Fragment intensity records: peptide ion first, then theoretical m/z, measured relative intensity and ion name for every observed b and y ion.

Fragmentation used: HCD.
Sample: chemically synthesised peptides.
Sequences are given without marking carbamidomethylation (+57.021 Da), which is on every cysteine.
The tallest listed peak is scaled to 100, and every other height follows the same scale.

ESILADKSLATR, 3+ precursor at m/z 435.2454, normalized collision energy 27
174.106/1 [y3++]
175.119/4 [y1]
217.082/4 [b2]
230.648/1 [y4++]
274.164/1 [y5++]
276.167/5 [y2]
330.166/1 [b3]
338.211/16 [y6++]
347.204/30 [y3]
395.725/24 [y7++]
431.243/100 [y8++]
443.250/1 [b4]
460.288/15 [y4]
487.785/96 [y9++]
544.327/18 [y10++]
547.320/37 [y5]
587.843/10 [y11++]
675.415/6 [y6]
790.442/8 [y7]
844.441/1 [b8]
861.479/6 [y8]
974.563/1 [y9]

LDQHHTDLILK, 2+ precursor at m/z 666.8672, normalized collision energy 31
147.113/74 [y1]
229.118/3 [b2]
260.197/87 [y2]
357.177/5 [b3]
373.281/16 [y3]
420.253/5 [y7++]
424.188/37 [b7++]
480.730/79 [b8++]
486.365/28 [y4]
488.782/28 [y8++]
494.236/27 [b4]
537.272/91 [b9++]
552.812/29 [y9++]
601.392/4 [y5]
610.325/28 [y10++]
631.295/20 [b5]
702.440/40 [y6]
732.342/11 [b6]
839.499/62 [y7]
847.369/43 [b7]
960.453/83 [b8]
1073.537/100 [b9]
1186.621/18 [b10]

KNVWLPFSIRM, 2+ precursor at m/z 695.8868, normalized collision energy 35
150.058/2 [y1]
243.145/14 [b2]
306.159/3 [y2]
327.176/1 [y5++]
342.214/21 [b3]
375.702/2 [y6++]
419.243/2 [y3]
506.276/4 [y4]
525.284/1 [y8++]
528.293/7 [b4]
641.377/14 [b5]
653.344/3 [y5]
750.397/100 [y6]
863.481/31 [y7]
972.530/1 [b8]
1049.560/36 [y8]
1148.629/17 [y9]
1262.671/13 [y10]

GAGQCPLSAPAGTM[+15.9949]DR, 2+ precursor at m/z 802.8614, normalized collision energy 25
129.066/2 [b2]
175.119/2 [y1]
186.087/7 [b3]
290.146/1 [y2]
314.146/11 [b4]
437.181/3 [y3]
474.177/38 [b5]
538.229/2 [y4]
566.277/7 [y11++]
571.229/1 [b6]
595.250/6 [y5]
646.292/35 [y12++]
666.288/4 [y6]
684.313/12 [b7]
710.321/3 [y13++]
738.832/10 [y14++]
763.340/89 [y7]
771.345/15 [b8]
774.351/1 [y15++]
834.377/31 [y8]
842.383/28 [b9]
921.409/31 [y9]
939.435/1 [b10]
1010.472/2 [b11]
1034.494/5 [y10]
1131.546/100 [y11]
1168.542/1 [b13]
1291.577/20 [y12]
1430.604/1 [b15]

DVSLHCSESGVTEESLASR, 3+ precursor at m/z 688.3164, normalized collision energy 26
175.119/7 [y1]
215.103/10 [b2]
262.151/16 [y2]
333.188/35 [y3]
396.198/5 [y7++]
446.272/21 [y4]
446.722/27 [y8++]
496.256/2 [y9++]
533.304/55 [y5]
536.722/21 [b10++]
552.278/5 [b5]
568.283/1 [y11++]
586.256/13 [b11++]
636.780/25 [b12++]
662.347/73 [y6]
676.320/12 [y13++]
701.301/5 [b13++]
712.308/3 [b6]
765.822/2 [b14++]
791.389/53 [y7]
809.339/6 [b15++]
824.865/5 [y15++]
892.437/100 [y8]
924.923/12 [y17++]
928.383/15 [b8]
991.505/5 [y9]
1015.415/11 [b9]
1048.527/4 [y10]
1072.436/46 [b10]
1135.559/2 [y11]
1171.505/40 [b11]
1272.552/6 [b12]
1401.595/2 [b13]

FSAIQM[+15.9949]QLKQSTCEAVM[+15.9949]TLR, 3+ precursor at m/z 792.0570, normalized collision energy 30
175.119/31 [y1]
235.108/31 [b2]
306.145/43 [b3]
498.236/29 [y8++]
536.286/56 [y4]
706.392/54 [y6]
720.353/37 [y12++]
822.381/28 [b7]
835.434/59 [y7]
870.408/24 [b15++]
914.442/100 [y15++]
935.466/30 [b8]
978.471/61 [y16++]
995.465/67 [y8]
1035.013/25 [y17++]
1070.532/60 [y18++]
1096.513/53 [y9]
1114.048/26 [y19++]
1183.545/40 [y10]
1311.603/27 [y11]